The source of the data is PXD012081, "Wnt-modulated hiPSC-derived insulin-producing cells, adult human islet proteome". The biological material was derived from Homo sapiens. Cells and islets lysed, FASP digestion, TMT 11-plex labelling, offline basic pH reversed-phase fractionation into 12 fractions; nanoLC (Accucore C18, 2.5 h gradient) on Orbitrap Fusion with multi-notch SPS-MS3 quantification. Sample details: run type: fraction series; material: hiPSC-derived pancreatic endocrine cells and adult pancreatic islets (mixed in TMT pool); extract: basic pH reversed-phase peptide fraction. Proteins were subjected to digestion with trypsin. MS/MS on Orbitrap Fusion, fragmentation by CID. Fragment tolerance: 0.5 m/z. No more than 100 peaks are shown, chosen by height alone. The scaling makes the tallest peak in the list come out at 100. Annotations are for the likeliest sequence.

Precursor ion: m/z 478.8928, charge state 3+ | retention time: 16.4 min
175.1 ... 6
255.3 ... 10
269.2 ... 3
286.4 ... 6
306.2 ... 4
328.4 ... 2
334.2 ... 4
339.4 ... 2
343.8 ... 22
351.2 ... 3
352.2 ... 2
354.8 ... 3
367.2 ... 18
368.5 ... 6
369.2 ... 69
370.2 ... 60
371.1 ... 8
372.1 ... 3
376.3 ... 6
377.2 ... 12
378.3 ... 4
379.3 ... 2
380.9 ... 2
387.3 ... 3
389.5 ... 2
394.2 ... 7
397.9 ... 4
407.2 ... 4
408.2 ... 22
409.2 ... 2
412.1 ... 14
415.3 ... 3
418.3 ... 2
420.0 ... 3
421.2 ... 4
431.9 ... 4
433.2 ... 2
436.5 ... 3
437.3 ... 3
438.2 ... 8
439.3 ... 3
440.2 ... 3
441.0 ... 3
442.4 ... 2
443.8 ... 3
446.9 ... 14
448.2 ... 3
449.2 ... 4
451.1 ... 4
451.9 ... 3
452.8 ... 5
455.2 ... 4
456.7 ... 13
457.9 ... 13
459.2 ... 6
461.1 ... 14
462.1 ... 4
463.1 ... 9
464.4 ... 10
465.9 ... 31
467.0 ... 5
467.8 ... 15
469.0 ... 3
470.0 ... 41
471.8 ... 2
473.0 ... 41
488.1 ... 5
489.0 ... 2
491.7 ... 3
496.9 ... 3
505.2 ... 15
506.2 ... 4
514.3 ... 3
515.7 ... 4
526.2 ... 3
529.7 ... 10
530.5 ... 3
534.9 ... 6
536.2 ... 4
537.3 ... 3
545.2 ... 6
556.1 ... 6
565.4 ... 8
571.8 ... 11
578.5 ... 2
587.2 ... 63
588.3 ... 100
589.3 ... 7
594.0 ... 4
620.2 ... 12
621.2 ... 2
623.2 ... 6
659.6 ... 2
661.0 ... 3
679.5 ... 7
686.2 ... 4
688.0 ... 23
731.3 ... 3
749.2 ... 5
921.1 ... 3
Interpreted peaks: 175.1 y1, 306.2 y2, 377.2 y3, 505.2 y4, 620.2 y5, 749.2 y6, 461.1 y8^2, 367.2 b1, 514.3 b2, 343.8 b4^2, 408.2 b5^2, 465.9 b6^2, 529.7 b7^2, 456.7 b6-H2O^2, 473.0 parent-H2O^3, 378.3 y3 iso1, 506.2 y4 iso1, 621.2 y5 iso1
Assignment: (tmt)-HFGDEDQAMR
Match confidence: 0.99
Mods: a TMT 6/10/11-plex tag on the N-terminus; Molecular formula: C57[13C]4H92N17[15N]O20S; Calculated monoisotopic mass: 1433.6561 Da; Error: +0.4 ppm; Explained intensity: 25%; Bond coverage: 8 of 9; Neutral mass: 1433.657 Da; Order not fixed by the main ion series: G3-D4